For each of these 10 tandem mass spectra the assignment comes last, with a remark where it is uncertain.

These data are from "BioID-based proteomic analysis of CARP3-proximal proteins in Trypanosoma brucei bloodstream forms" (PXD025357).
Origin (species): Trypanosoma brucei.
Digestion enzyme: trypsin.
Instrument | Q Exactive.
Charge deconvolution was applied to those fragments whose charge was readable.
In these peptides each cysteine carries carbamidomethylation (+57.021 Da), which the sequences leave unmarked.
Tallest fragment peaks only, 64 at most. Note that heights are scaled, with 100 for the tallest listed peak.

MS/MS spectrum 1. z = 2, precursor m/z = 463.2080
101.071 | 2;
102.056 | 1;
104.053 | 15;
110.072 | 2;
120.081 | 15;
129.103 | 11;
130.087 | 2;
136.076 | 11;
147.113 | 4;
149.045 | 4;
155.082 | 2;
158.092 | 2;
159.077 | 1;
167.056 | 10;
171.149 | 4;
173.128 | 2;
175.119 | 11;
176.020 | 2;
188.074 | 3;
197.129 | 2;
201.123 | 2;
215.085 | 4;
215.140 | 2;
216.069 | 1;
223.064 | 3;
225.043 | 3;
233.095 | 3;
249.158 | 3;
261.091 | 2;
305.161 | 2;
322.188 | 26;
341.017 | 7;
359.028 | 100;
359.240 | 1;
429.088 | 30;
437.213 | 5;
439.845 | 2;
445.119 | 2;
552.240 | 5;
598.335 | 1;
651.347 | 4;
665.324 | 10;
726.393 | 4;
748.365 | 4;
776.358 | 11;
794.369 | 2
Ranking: unidentified

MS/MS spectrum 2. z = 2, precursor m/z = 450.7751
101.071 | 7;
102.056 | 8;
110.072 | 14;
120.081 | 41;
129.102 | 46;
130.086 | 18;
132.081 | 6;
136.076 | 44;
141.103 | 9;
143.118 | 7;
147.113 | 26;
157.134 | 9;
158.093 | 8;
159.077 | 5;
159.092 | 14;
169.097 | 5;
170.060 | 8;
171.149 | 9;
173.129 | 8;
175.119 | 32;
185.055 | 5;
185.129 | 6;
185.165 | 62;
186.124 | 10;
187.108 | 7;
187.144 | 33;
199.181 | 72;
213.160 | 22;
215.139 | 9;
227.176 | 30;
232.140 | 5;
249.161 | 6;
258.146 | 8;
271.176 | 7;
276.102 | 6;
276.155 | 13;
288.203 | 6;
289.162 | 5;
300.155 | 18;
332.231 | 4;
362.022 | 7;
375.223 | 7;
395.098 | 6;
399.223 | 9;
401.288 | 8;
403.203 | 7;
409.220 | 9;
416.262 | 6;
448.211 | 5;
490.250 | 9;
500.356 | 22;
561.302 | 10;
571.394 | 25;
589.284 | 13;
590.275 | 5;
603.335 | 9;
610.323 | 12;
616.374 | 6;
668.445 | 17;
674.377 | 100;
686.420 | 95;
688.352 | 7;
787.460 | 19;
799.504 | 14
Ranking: {"LLAIDVEK": 0.99}
Matched intensity: 36%
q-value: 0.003
Annotation:
- E immonium, 102.056
- y1-H2O+, 129.102
- y1-NH3+, 130.086
- y1+, 147.113
- a2+, 199.181
- b2+, 227.176
- y2-H2O+, 258.146
- y2+, 276.155
- int(AID), 300.155
- y3+, 375.223
- int(AIDV), 399.223
- y4+, 490.250
- y5+, 603.335
- y6+, 674.377
- y7+, 787.460

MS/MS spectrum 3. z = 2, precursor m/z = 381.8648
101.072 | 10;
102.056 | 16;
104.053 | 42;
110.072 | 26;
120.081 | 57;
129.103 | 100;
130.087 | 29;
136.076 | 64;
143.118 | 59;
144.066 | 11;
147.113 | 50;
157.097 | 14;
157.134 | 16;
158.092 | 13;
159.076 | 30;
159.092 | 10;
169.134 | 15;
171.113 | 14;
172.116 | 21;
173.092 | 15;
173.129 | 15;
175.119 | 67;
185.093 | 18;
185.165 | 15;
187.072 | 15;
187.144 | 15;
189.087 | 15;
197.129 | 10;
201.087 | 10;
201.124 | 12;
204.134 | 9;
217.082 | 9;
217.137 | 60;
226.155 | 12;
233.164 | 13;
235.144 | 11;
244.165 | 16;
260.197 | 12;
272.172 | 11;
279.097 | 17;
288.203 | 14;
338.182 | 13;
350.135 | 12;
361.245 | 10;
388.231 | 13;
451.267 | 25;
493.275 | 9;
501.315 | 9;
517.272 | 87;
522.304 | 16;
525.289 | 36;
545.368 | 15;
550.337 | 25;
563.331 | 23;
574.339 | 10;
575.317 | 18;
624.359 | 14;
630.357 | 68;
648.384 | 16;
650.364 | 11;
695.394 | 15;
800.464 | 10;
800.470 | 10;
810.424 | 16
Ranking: unassigned

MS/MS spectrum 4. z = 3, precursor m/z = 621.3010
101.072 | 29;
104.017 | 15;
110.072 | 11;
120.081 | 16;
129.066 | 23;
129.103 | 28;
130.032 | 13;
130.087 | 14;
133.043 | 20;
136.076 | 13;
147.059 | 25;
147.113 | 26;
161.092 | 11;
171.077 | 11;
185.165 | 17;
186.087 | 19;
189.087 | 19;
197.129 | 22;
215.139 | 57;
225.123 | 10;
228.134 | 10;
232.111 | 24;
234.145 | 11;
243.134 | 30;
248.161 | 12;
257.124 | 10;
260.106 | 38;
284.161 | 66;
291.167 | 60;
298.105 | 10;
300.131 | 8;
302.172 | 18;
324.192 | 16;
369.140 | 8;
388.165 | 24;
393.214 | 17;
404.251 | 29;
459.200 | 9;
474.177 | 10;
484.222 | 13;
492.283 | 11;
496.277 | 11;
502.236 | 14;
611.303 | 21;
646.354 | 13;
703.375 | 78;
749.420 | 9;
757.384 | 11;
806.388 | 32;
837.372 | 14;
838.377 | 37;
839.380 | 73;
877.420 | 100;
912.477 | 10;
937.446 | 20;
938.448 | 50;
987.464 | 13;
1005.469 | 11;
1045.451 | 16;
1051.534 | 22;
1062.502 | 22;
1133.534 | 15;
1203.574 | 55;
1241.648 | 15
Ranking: not identified

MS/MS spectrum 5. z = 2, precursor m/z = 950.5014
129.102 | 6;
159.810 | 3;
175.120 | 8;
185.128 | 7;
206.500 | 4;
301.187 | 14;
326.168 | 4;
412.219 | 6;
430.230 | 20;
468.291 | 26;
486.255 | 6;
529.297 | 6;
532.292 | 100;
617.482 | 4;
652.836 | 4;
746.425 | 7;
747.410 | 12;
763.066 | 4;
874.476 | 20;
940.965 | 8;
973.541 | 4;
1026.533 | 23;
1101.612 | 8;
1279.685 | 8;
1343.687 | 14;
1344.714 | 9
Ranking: {"LAADSVGGQQVQTIPM(ox)IR": 0.90}
Matched intensity: 65%
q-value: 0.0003
Source protein: ATP synthase subunit alpha, mitochondrial (Tb427.07.7420, Q9GS23)
Annotation:
- y1+, 175.120
- b2+, 185.128
- y4-CH4SO+, 468.291
- y4+, 532.292
- y6+, 746.425
- y7+, 874.476
- y8+, 973.541
- b11+, 1026.533
- y9+, 1101.612
- y12+, 1343.687

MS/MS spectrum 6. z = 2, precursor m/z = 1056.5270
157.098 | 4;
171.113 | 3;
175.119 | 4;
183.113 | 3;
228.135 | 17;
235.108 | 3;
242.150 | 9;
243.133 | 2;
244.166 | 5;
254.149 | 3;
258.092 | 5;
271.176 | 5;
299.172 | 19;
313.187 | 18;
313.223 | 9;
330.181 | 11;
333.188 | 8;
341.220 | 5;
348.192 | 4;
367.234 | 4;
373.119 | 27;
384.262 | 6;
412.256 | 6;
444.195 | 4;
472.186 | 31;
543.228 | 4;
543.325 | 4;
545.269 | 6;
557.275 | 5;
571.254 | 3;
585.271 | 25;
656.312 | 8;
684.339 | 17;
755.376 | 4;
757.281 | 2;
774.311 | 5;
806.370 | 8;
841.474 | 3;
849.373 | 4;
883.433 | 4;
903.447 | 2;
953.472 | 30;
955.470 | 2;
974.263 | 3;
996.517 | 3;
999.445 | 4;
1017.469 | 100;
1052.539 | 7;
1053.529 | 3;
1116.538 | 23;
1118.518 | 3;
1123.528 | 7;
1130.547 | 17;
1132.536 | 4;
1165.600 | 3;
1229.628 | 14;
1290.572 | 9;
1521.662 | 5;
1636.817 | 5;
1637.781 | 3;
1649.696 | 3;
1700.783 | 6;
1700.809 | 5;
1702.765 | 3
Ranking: {"VGAIAPCDVIVPAGNTGM(ox)EPK": 0.90}
Matched intensity: 64%
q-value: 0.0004
Source protein: 60S acidic ribosomal protein P0 (Tb11.46.0001, Q386V3)
Annotation:
- b2+, 157.098
- b3+, 228.135
- int(GAI), 242.150
- y2+, 244.166
- int(GAIA), 313.187
- a4+, 313.223
- b4+, 341.220
- int(PCD), 373.119
- a5+, 384.262
- b5+, 412.256
- int(PCDV), 472.186
- int(PCDVI), 585.271
- int(PCDVIV), 684.339
- y8+, 849.373
- b9+, 883.433
- y10-CH4SO+, 953.472
- b10+, 996.517
- y10-H2O+, 999.445
- y10+, 1017.469
- y11-CH4SO+, 1052.539
- y11+, 1116.538
- y12+, 1229.628
- y16+, 1700.809

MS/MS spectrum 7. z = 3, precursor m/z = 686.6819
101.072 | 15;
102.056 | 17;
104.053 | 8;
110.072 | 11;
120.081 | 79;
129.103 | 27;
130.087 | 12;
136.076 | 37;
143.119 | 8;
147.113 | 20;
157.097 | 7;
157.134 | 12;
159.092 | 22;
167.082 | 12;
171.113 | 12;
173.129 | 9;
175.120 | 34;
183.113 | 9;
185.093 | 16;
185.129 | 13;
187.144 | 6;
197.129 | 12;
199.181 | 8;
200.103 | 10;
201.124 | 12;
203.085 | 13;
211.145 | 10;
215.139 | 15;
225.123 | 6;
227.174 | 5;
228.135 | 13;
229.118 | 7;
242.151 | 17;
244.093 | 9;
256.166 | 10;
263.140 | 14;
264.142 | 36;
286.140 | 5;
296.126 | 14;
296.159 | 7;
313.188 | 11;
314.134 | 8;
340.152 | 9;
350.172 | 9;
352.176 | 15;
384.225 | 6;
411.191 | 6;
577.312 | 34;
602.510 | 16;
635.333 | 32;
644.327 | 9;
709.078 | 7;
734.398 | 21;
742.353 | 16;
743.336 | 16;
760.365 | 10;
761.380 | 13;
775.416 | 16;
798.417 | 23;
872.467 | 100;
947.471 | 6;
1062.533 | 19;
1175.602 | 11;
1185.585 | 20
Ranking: {"QAFGINELPSEPPTPFWK": 0.90}
Matched intensity: 43%
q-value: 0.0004
Source protein: Probable calcium-transporting ATPase (TBA1, P35315)
Annotation:
- a1+, 101.072
- E immonium, 102.056
- F immonium, 120.081
- y1-H2O+, 129.103
- y1-NH3+, 130.087
- y1+, 147.113
- W immonium, 159.092
- b2+, 200.103
- int(PSE-H2O), 296.126
- int(PPT), 296.159
- int(PSE), 314.134
- y4+, 577.312
- b7-H2O+, 742.353
- b7-NH3+, 743.336
- b7+, 760.365
- y6+, 775.416
- y7+, 872.467
- y10+, 1185.585

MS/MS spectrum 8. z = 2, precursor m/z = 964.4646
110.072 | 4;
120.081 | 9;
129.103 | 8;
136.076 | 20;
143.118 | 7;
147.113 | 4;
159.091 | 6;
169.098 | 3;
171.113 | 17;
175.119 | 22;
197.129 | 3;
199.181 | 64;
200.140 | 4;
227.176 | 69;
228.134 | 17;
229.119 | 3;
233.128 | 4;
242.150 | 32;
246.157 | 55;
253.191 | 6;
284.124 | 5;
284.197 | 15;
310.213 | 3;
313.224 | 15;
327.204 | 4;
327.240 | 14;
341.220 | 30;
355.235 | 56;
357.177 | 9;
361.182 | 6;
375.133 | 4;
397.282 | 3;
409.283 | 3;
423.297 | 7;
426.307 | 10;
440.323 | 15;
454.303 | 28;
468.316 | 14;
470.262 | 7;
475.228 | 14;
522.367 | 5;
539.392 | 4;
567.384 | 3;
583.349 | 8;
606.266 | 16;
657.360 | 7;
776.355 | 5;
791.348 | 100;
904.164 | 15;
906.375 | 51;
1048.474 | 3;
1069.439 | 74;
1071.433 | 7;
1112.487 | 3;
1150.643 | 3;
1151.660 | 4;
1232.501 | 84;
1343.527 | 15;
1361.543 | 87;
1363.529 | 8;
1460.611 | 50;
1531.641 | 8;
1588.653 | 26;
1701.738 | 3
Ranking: {"ILLGAVEYYDGQMNDAR": 0.99}
Matched intensity: 82%
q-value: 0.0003
Source protein: Glycerol-3-phosphate dehydrogenase (Tb11.02.5280, Q384S7)
Annotation:
- Y immonium, 136.076
- int(LG-CO), 143.118
- int(LG), 171.113
- y1+, 175.119
- a2+, 199.181
- b2+, 227.176
- int(GAV), 228.134
- int(VE), 229.119
- int(LGA), 242.150
- y2+, 246.157
- int(LLG), 284.197
- int(LGAV), 341.220
- int(LLGA), 355.235
- int(GAVE), 357.177
- y3+, 361.182
- b4+, 397.282
- a5+, 440.323
- b5+, 468.316
- y4+, 475.228
- a6+, 539.392
- b6+, 567.384
- y5+, 606.266
- y7+, 791.348
- y8+, 906.375
- y9+, 1069.439
- y10+, 1232.501
- y11-H2O+, 1343.527
- y11+, 1361.543
- y12+, 1460.611
- y13+, 1531.641
- y14+, 1588.653
- y15+, 1701.738

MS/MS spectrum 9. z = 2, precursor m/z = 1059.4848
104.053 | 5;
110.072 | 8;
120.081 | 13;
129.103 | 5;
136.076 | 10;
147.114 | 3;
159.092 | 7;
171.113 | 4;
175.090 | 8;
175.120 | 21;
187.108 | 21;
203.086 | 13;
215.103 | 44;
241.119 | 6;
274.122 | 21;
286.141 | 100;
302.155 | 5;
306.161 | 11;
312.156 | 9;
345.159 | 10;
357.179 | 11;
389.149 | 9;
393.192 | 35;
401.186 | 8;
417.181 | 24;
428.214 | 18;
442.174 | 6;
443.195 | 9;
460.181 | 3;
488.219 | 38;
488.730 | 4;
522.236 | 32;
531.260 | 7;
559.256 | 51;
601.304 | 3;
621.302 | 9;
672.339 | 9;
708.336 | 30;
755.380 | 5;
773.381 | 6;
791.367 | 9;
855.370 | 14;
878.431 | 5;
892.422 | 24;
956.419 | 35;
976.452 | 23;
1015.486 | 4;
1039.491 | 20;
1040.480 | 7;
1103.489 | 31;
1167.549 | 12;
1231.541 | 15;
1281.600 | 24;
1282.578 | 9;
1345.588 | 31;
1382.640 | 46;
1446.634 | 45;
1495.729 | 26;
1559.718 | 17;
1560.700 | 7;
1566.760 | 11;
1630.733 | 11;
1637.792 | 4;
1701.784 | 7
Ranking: {"DVAMAALTNQFTM(ox)SVESMR": 0.99}
Matched intensity: 81%
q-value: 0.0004
Annotation:
- M immonium, 104.053
- F immonium, 120.081
- int(VA), 171.113
- int(AM-CO), 175.090
- y1+, 175.120
- a2+, 187.108
- int(AM), 203.086
- b2+, 215.103
- int(AMA), 274.122
- b3+, 286.141
- int(VAM), 302.155
- y2+, 306.161
- int(AMAA), 345.159
- y3+, 393.192
- b4+, 417.181
- b5+, 488.219
- y4+, 522.236
- a6+, 531.260
- b6+, 559.256
- y5+, 621.302
- b7+, 672.339
- y6+, 708.336
- b8-H2O+, 755.380
- b8+, 773.381
- y7-CH4SO+, 791.367
- y7+, 855.370
- y8-CH4SO+, 892.422
- y8+, 956.419
- b10+, 1015.486
- y9-CH4SO+, 1039.491
- y9+, 1103.489
- y10-CH4SO+, 1167.549
- y10+, 1231.541
- y11+, 1345.588
- y12-CH4SO+, 1382.640
- y12+, 1446.634
- y13-CH4SO+, 1495.729
- y13+, 1559.718
- y14-CH4SO+, 1566.760
- y15-CH4SO+, 1637.792
- y15+, 1701.784

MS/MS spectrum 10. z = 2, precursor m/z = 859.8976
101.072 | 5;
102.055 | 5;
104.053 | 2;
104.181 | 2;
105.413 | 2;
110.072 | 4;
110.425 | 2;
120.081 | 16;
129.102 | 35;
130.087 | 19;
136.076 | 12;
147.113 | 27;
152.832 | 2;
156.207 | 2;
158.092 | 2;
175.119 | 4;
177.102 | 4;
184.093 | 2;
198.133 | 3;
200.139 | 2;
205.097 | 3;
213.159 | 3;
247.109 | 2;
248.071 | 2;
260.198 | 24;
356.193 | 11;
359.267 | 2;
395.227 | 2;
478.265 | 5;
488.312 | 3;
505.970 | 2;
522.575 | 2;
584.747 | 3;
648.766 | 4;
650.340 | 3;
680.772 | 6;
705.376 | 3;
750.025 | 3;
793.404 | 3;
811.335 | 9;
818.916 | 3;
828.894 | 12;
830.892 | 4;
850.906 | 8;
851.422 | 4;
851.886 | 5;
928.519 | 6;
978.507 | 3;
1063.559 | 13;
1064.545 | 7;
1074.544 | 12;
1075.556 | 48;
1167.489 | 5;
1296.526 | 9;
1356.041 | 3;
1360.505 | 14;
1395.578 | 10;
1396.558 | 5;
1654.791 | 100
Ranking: {"GFSGGMRDM(ox)FEEVLK": 0.60, "GFSGGM(ox)RDMFEEVLK": 0.25}
These differ only in where the modification sits.
Source protein: Acetyl-CoA carboxylase, putative (Tb08.10K10.720, Q57YR7)
Annotation, assuming the first:
- E immonium, 102.055
- M immonium, 104.053
- F immonium, 120.081
- y1-H2O+, 129.102
- y1-NH3+, 130.087
- y1+, 147.113
- a2+, 177.102
- b2+, 205.097
- y2+, 260.198
- y3+, 359.267
- y4+, 488.312
- b12++, 680.772
- precursor-H2O++, 850.906
- b11-CH4SO+, 1167.489
- b12-CH4SO+, 1296.526